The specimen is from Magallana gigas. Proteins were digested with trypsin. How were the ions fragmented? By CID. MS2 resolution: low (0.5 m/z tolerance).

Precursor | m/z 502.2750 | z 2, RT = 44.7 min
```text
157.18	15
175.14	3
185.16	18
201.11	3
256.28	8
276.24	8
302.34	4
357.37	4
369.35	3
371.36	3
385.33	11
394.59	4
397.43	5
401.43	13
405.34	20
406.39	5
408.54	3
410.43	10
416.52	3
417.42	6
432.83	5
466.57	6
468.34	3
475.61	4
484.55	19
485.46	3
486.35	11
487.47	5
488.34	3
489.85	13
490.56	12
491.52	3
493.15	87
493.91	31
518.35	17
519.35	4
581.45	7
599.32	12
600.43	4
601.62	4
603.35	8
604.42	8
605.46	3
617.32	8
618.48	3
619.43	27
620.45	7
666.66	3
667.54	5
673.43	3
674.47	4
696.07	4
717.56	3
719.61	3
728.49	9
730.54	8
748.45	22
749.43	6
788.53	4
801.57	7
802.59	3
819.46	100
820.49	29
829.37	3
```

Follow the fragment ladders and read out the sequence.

A precursor at m/z 502.2750 with charge 2+ means a neutral mass of 1002.535 Da.

y ladder as read from the C-terminus, with water plus a proton (19.018) as the base:
y1 175.14: +156.12 = R
y2 276.24: +101.10 = T
y3 405.34: +129.10 = E
y4 518.35: +113.01 = L/I
y5 619.43: +101.08 = T
y6 748.45: +129.02 = E
y7 819.46: +71.01 = A
From the final y ion to the whole peptide (MH+): 184.08 = a gap that fits A + L/I, or P + S (order open)

The b ladder begins at 1.007 (a proton) and is read from the N-terminus:
b2 185.16: +184.15 = a gap that fits A + L/I, or P + S (order open)
b3 256.28: +71.12 = A
b4 385.33: +129.05 = E
b5 486.35: +101.02 = T
b6 599.32: +112.97 = L/I
b7 728.49: +129.17 = E
From the end of the b ladder to the whole peptide (MH+, less water): 257.04 = a gap that fits A + W, or C(+57.02) + P, or E + K/Q, or R + T (order open)

The steps fix [184.15]AETLETR, where a mass stands for residues that they leave open. Mass does not tell L from I, so L stands for either.

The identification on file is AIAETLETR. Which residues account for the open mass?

Gap 184.15 -> AI (184.121)
Whole peptide: calculated 1002.535 Da, measured 1002.535.

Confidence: almost certain
Fragment matches: a2 or y1-18 at 157.18; y1 at 175.14; b2 at 185.16; b3 at 256.28; y2 at 276.24; b4 at 385.33; y7-18^2+ at 401.43; y3 at 405.34; y3 13C at 406.39; y7^2+ at 410.43; b5-18 at 468.34; b5 at 486.35; b5 13C at 487.47; p-18^2+ at 493.15; y4 at 518.35; y4 13C at 519.35; b6-18 at 581.45; b6 at 599.32; b6 13C at 600.43; y5 at 619.43; y5 13C at 620.45; b7 at 728.49; y6-18 at 730.54; y6 at 748.45; y6 13C at 749.43; y7 at 819.46; y7 13C at 820.49